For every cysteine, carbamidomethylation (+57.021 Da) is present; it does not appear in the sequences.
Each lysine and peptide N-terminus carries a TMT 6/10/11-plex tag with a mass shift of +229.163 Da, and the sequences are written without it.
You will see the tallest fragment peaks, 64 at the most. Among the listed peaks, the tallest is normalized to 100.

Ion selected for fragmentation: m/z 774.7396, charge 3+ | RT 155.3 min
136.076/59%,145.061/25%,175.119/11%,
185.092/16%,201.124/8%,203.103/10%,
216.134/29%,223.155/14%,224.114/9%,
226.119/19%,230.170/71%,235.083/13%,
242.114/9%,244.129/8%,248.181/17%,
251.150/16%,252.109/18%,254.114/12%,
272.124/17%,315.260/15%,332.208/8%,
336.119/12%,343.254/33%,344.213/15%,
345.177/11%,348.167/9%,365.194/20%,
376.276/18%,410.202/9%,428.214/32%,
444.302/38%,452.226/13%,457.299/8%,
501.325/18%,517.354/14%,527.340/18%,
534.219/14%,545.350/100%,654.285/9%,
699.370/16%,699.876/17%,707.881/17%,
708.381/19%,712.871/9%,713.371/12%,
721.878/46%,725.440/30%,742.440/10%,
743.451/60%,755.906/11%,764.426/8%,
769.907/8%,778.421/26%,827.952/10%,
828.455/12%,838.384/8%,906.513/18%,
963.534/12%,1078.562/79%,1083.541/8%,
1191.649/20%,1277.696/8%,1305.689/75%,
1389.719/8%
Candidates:
* LTTPTYGDLNHLVSATM[Oxidation]SGV - 0.90
Modifications: oxidation on M17
Monoisotopic mass: 2321.1776 Da
Explained intensity: 71%
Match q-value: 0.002
Stretches of unproven order: P4-T5, S14-V20
Identified fragments: 343.254 = b_1; 444.302 = b_2; 545.350 = b_3; 743.451 = b_5; 906.513 = b_6; 963.534 = b_7; 1078.562 = b_8; 1191.649 = b_9; 1305.689 = b_10; 721.878 = b_11²⁺; 778.421 = b_12²⁺; 827.952 = b_13²⁺; 244.129 = y_3-H2O; 345.177 = y_4-CH4SO; 527.340 = b_3-H2O; 725.440 = b_5-H2O; 712.871 = b_11-H2O²⁺; 713.371 = b_11-NH3²⁺; 769.907 = b_12-NH3²⁺; 315.260 = a_1; 517.354 = a_3; 1277.696 = a_10; 145.061 = internal SG; 185.092 = internal TT-H2O; 203.103 = internal TT; 223.155 = internal HL-CO; 224.114 = internal NH-CO; 251.150 = internal HL; 252.109 = internal NH; 336.119 = internal YGD; 365.194 = internal LNH; 534.219 = internal PTYGD; 136.076 = imm Y; 230.170 = whole tag; 828.455 = b_13²⁺+i

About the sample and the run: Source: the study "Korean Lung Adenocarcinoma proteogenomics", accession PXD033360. The sample analysed here came from Homo sapiens. Conditions of this sample: material: lung tissue; clinical group: never-smoker lung adenocarcinoma without EGFR or ALK alteration; extract: tryptic peptides, high-pH reversed-phase fraction, global proteome; fraction: 11. Digestion: trypsin. MS2 spectra: HCD, acquired on Q Exactive.